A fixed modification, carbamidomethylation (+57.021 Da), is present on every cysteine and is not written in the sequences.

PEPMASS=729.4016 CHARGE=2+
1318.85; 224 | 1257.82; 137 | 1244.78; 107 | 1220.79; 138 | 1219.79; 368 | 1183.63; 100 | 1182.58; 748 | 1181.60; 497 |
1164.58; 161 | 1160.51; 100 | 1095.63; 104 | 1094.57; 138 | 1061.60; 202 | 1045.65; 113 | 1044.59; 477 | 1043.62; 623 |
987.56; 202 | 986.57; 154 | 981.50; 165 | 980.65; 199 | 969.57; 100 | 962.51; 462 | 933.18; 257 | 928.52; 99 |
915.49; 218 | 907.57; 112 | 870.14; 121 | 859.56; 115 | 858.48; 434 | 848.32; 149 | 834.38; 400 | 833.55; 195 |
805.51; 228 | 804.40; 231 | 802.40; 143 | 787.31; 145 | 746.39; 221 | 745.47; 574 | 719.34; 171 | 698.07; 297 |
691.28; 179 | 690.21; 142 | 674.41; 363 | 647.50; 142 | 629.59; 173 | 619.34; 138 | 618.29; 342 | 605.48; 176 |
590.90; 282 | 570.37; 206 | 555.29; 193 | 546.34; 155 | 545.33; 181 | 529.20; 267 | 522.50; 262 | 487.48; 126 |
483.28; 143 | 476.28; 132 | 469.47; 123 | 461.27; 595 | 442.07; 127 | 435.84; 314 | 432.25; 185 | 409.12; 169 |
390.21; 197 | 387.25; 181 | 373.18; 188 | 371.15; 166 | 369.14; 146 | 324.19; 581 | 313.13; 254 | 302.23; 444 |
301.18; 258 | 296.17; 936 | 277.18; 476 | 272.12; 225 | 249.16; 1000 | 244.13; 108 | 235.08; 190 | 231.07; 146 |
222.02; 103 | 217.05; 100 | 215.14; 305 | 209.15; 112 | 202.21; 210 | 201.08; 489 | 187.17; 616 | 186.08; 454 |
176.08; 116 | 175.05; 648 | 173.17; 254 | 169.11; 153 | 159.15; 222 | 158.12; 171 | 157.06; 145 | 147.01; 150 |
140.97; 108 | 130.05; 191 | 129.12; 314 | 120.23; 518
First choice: AETLGQLAEIERK
Confidence: 99%
Modifications: none; Calculated mass: 1456.7886 Da; Share of listed intensity explained: 23%; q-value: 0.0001; Protein match: Peptidase M20 domain-containing protein 2 (MSMEG_1679, A0QT17); Protein positions: 240-252; Residues whose order the peaks leave open: A1-E2, E11-R12
Marked peaks: y1-H2O 129.12; y1 147.01; a2 173.17; b2 201.08; b3 302.23; a4 387.25; y3 432.25; y9++ 522.50; y4 545.33; y11++ 629.59; y5 674.41; y6 745.47; y6 isotope 746.39; y7 858.48; y7 isotope 859.56; y8-NH3 969.57; y8 986.57; y9 1043.62; y9 isotope 1044.59; y11 1257.82

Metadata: The origin of the sample is Mycolicibacterium smegmatis. The sample: material: whole cells; medium: Middlebrook 7H9; time: mid-exponential phase (OD600 0.8); genotype: nagA deletion mutant. Protease for the digest: trypsin. The instrument in this experiment was Orbitrap Fusion. Fragment m/z values are accurate only to about 0.5.